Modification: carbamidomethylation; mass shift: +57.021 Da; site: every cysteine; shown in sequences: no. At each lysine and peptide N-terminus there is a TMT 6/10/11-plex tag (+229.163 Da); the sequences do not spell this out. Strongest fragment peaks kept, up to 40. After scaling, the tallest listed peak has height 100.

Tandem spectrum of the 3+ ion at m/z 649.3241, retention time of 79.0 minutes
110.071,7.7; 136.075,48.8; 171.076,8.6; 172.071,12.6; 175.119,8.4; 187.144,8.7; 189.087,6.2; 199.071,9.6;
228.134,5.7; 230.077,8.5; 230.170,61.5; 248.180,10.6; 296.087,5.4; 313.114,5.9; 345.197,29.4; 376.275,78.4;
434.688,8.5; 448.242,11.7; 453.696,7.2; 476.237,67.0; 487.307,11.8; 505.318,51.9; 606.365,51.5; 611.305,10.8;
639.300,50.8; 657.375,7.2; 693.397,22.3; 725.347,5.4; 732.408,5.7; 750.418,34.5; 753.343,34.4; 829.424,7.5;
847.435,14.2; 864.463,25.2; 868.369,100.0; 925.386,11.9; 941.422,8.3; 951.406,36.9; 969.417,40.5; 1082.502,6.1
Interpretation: DMYNDTLNGSTEK [almost certain, 99%]
Formula: C76[13C]8H134N18[15N]2O30S
Precursor mass error: +0.0 ppm
Source protein: KH domain-containing RNA-binding protein QKI (Qki, Q9QYS9)
Protein's organism: Mus musculus
Neutral mass: 1944.950 Da
Fragment assignments:
b5 868.369
y1 376.275
b2 476.237
cleaved tag 230.170
y2 505.318
y3 606.365
b3 639.300
Y immonium 136.075
b6 969.417
b6-H2O 951.406
y5 750.418
b4 753.343
b1 345.197
y6 864.463
y4 693.397
y6-NH3 847.435
internal NG 172.071
y2-H2O 487.307
a2 448.242
a3 611.305
internal ST-H2O 171.076
internal ND 230.077
a6 941.422
internal ST 189.087
b7 1082.502
y5-H2O 732.408
internal LN 228.134
a4 725.347

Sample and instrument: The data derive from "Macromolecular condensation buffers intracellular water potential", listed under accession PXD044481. The sample under study is from Mus musculus. Recorded for this sample: material: primary lung fibroblasts; tmt channels: control, hypoosmotic, hyperosmotic, low temperature, high temperature (duplicates) mixed in one run. Digestion: trypsin. Fragment spectra were generated by HCD and measured on Q Exactive.